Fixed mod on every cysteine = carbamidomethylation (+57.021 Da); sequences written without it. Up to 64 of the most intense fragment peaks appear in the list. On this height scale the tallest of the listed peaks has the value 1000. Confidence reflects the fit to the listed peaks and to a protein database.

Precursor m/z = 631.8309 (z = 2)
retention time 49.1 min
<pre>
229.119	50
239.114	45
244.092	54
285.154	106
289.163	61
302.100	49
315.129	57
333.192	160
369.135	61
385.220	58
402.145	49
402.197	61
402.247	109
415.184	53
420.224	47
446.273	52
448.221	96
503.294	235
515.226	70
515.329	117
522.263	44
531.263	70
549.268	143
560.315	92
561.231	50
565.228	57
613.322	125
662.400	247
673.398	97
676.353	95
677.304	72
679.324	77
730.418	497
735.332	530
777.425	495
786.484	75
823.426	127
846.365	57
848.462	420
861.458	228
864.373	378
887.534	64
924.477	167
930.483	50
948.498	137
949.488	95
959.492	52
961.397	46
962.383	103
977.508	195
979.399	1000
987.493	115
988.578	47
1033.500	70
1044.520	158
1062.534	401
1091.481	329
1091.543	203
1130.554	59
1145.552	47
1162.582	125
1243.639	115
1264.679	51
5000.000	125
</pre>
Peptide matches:
* SINSMVQGITGR: confident
Chemical formula: C51H91N17O18S
Calculated mass: 1261.6449 Da
Mass error: +1.9 ppm
Intensity explained: 22%
Cleavages seen: 7 of 11
Residues whose order the peaks leave open: S1-I2, V6-Q7, T10-R12
Fragment assignments:
  730.418 y7
  1062.534 y10
  503.294 y5
  861.458 y8
  333.192 y3
  1044.520 y10-H2O
  948.498 y9
  515.226 b5-H2O
  402.197 b4
  446.273 y4
  930.483 b9
Looks chimeric with: VANEADFILNR, charge 2, m/z 631.33; its peaks: b3 285.154, y2 289.163, y3 402.247, y4 515.329, y5 662.400, y6 777.425, y7 848.462, y8 977.508, y9 1091.543, y10 1162.582

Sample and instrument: The biological source of the sample is Adineta vaga. Protease: trypsin. MS instrument: timsTOF Pro.